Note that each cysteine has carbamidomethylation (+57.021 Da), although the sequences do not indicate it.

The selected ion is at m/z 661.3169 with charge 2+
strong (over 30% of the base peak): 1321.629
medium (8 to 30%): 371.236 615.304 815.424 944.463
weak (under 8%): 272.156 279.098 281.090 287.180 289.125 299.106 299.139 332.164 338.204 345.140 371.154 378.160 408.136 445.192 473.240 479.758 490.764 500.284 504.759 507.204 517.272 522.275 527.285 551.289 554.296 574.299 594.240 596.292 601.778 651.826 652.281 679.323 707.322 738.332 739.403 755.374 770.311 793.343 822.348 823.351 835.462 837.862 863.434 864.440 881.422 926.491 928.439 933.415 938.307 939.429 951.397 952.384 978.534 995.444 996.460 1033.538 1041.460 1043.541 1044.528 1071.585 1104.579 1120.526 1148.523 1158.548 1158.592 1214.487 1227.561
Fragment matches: {"y3 +PVR": 371.24, "y4 +E": 500.28, "y5 +D": 615.30, "y6 +K(lac)": 815.42, "y7 +E": 944.46, "y8 +V": 1043.54, "y8^2": 522.28, "y9 +D": 1158.55, "b2 +YD": 279.10, "b3 +V": 378.16, "b4 +E": 507.20, "b5 +K(lac)": 707.32, "b6 +D": 822.35, "b7 +E": 951.40, "a5": 679.32, "precursor": 1321.63, "int. EK(lac)D": 445.19}
Candidate: YDVEK(lac)DEPVR (90%)
Modifications: lactylation on K5
Molecular formula: C57H88N14O22
Calculated mass: 1320.6198 Da
Precursor mass error: -0.4 ppm
Cleavages seen: 7 of 9
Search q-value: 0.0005
Species: Mus musculus
Order not fixed by the main ion series: P8-R10

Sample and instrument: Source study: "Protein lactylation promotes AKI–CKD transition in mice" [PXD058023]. This sample is of Mus musculus origin. Sample conditions: material: kidney. Proteolytic enzyme: trypsin. The instrument in this experiment was timsTOF Pro. Peaks come from MaxQuant's processed lists, in which most multiply charged fragments are given as 1+.